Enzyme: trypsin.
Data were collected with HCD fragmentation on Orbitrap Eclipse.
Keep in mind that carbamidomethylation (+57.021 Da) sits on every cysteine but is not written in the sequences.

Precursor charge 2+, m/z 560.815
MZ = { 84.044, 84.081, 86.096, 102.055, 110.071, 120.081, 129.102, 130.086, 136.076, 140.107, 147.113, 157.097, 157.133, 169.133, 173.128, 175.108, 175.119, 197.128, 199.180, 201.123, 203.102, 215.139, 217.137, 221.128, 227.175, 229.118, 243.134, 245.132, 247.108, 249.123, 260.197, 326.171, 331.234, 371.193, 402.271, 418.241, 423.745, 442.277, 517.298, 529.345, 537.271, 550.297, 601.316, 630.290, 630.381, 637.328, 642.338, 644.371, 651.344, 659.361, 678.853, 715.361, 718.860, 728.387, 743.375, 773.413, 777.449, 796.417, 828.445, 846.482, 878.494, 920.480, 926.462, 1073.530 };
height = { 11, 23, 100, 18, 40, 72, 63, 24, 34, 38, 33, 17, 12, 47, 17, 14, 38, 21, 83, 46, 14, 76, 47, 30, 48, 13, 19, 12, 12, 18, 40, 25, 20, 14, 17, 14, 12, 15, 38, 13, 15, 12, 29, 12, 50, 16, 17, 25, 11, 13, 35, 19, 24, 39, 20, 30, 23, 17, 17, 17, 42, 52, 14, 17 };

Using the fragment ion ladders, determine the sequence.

With a charge of 2+, the precursor at m/z 560.815 amounts to 1119.615 Da as a neutral molecule.

The y ions, taken from the C-terminus, build up from water plus a proton (19.018):
y1 147.113: +128.095 = K
y? 331.234: +184.121 = a gap that could be A + L/I
y? 402.271: +71.037 = A
y? 517.298: +115.027 = D
y? 630.381: +113.083 = L/I
y? 777.449: +147.068 = F
y? 878.494: +101.045 = T
Delta mass, final y ion to intact peptide (MH+): 242.13 = a gap that could be E + L/I, or K + N

These singly charged ions give only part of the sequence: [242.13 Da]TFLDA[184.121 Da]K. L is written for L/I.

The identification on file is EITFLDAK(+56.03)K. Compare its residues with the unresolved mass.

242.13 Da is EI, whose residues add up to 242.127.
184.121 Da is K(+56.03), whose residues add up to 184.121.
The peptide's calculated mass is 1119.618 Da.

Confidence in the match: 90%
Explained peaks:
- immonium L/I, 86.096
- a2, 215.139
- immonium F, 120.081
- y1-H2O, 129.102
- y5, 630.381
- y7, 878.494
- y4, 517.298
- y1, 147.113
- b3-H2O, 326.171
- y1-NH3, 130.086
- immonium K-NH3, 84.081
- y6, 777.449
- y2, 331.234
- b2, 243.134
- a1, 102.055
- y3, 402.271
- internal-DAK(+56.03), 371.193
- immonium E-H2O, 84.044